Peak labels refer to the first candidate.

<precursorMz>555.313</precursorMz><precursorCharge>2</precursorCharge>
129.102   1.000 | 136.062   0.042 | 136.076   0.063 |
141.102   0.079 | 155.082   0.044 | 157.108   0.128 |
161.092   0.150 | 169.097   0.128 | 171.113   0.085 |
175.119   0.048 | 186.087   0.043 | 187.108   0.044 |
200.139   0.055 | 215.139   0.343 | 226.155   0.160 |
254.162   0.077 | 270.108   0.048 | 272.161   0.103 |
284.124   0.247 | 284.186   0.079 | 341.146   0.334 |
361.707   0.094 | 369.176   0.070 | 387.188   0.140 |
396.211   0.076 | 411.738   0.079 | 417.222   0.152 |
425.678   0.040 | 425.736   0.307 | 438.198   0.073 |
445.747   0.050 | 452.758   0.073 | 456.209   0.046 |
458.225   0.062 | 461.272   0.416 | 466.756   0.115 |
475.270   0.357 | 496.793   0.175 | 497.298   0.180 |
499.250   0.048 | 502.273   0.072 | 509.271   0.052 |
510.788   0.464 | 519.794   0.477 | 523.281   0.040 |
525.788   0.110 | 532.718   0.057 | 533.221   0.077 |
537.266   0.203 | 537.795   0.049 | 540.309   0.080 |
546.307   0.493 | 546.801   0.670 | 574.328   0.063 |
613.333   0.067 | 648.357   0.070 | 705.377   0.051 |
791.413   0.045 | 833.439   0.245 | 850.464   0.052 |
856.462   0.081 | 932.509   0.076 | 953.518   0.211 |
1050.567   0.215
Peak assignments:
* 141.102 = PA-CO internal
* 161.092 = y2
* 169.097 = PA internal
* 171.113 = VA internal
* 186.087 = GQ internal
* 254.162 = b2
* 361.707 = b7²⁺
* 417.222 = b8-NH3²⁺
* 425.736 = b8²⁺
* 466.756 = b9-NH3²⁺
* 475.270 = b9²⁺
* 497.298 = b4
* 499.250 = y6-NH3
* 502.273 = b10-NH3²⁺
* 510.788 = b10²⁺
* 546.307 = prec-H2O²⁺
* 546.801 = prec-NH3²⁺
* 613.333 = y7
* 648.357 = b6-NH3
* 705.377 = b7-NH3
* 833.439 = b8-NH3
* 850.464 = b8
* 856.462 = y9
* 932.509 = b9-NH3
* 953.518 = y10
Best hit: RPRSPAGQVAA
Probability correct: 99%
PTMs: none; Elemental formula: C46H80N18O14; Calculated mass: 1108.6101 Da; Matched intensity: 44%; Cleavages seen: 7 of 10; Precursor neutral mass: 1108.611 Da

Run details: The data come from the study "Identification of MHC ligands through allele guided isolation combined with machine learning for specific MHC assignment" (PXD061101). The material is from Homo sapiens. The study tests how the acetonitrile concentration used to elute MHC class I ligands from C18 cartridges changes which ligands are recovered, including modified peptides and allele-specific ligands. Immunoprecipitated MHC eluates from one cell line lysate were split and eluted with 5%, 20%, 35%, 50% acetonitrile or a sequential mix. The data also support a new MHC class I ligand prediction algorithm. Conditions of this sample: strain: LP-1; material: cell line MHC class I immunopeptides; extract: 35% acetonitrile C18 elution. Was there a digestion step? No, the peptides were measured without protease treatment. The peptide ions were fragmented by HCD; the mass spectrometer was Q Exactive.